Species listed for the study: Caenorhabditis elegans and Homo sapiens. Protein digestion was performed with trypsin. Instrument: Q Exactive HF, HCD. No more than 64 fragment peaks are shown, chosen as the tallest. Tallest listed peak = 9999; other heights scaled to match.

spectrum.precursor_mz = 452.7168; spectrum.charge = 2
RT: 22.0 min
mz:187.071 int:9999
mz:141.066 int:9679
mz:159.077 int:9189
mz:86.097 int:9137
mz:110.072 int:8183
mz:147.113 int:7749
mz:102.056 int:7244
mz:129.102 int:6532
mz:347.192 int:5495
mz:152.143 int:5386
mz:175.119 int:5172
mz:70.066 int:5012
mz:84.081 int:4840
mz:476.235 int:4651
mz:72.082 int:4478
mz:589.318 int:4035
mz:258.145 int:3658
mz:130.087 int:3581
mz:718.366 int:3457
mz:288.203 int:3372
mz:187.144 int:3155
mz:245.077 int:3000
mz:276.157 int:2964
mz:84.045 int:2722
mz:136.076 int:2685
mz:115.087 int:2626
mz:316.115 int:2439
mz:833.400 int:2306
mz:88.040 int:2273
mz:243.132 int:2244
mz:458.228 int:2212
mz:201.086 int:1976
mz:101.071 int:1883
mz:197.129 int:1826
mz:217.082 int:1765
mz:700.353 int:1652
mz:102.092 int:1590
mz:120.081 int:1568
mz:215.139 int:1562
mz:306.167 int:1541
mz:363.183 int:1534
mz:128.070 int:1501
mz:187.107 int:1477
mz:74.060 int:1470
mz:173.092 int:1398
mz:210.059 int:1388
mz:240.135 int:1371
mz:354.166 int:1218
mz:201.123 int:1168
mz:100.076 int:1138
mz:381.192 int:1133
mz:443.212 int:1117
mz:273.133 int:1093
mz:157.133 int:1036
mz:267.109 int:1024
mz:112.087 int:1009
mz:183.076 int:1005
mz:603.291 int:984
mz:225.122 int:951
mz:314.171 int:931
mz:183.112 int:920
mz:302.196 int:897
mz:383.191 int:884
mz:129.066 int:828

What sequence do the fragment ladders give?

A precursor at m/z 452.7168 with charge 2+ means a neutral mass of 903.419 Da.

y series from the C-terminal end, starting value H2O + H+ (19.018):
y1 147.113: +128.095 = K
y2 276.157: +129.044 = E
y3 347.192: +71.035 = A
y4 476.235: +129.043 = E
y5 589.318: +113.083 = L/I
y6 718.366: +129.048 = E
From the last y ion to the whole peptide (MH+): 186.06 = tentatively W, or A + D, or E + G, order unknown

From a start of one proton (1.007), the b ions read from the N-terminal end:
b? 187.071: +186.064 = tentatively W, or A + D, or E + G, order unknown
b? 316.115: +129.044 = E

Putting the steps together: (186.064 Da)ELEAEK. This is not a full sequence. L = Leu or Ile.

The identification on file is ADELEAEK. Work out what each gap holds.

186.064 = AD (calculated 186.064)
The peptide's calculated mass is 903.419 Da.

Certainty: very high, 99%
Peak assignments: y1 147.113 | y2 276.157 | y3 347.192 | y4 476.235 | y5 589.318 | y6 718.366 | b2 187.071 | b3 316.115 | y1-H2O 129.102 | y1-NH3 130.087 | y2-H2O 258.145 | y4-H2O 458.228 | y6-H2O 700.353 | a2 159.077 | int LEA 314.171 | int ELEA 443.212 | imm(E-H2O) 84.045 | imm(K-NH3) 84.081 | imm(L/I) 86.097 | imm(D) 88.040 | imm(E) 102.056